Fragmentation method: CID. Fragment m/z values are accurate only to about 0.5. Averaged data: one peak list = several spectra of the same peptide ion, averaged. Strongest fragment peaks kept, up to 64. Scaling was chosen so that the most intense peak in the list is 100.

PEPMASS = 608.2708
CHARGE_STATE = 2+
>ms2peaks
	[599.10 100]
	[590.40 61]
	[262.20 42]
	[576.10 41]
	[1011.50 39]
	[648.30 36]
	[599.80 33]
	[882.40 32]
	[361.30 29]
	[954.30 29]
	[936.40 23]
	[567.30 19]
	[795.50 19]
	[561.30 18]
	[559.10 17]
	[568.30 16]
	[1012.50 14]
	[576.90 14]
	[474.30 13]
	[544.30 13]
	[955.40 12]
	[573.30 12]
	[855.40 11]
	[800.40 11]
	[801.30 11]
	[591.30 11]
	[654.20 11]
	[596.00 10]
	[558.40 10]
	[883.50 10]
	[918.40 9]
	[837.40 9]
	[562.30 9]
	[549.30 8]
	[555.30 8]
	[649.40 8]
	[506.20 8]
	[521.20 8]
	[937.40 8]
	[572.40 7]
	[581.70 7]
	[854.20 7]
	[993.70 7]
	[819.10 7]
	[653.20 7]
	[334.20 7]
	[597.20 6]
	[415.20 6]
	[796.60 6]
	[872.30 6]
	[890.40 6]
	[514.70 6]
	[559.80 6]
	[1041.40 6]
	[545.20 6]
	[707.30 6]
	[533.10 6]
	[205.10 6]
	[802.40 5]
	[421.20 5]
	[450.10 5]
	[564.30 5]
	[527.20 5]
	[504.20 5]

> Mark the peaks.
205.10 -> b2; 262.20 -> y2; 334.20 -> b3; 361.30 -> y3; 421.20 -> b4; 474.30 -> y4; 544.30 -> y5-NH3; 545.20 -> y5-NH3 13C; 561.30 -> y5; 562.30 -> y5 13C; 599.10 -> parent-H2O^2+; 648.30 -> y6; 649.40 -> y6 13C; 795.50 -> y7; 796.60 -> y7 13C; 837.40 -> b8-H2O; 855.40 -> b8; 882.40 -> y8; 883.50 -> y8 13C; 936.40 -> b9-H2O; 937.40 -> b9-H2O 13C; 954.30 -> b9; 955.40 -> b9 13C; 1011.50 -> y9; 1012.50 -> y9 13C; 1041.40 -> b10

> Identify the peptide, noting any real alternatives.
GM[+15.9949]ESM[+15.9949]SSLVSR
Probability: 99%
Alternatives: nothing close

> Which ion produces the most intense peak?
It is parent-H2O^2+ at m/z 599.10: the whole peptide after loss of water.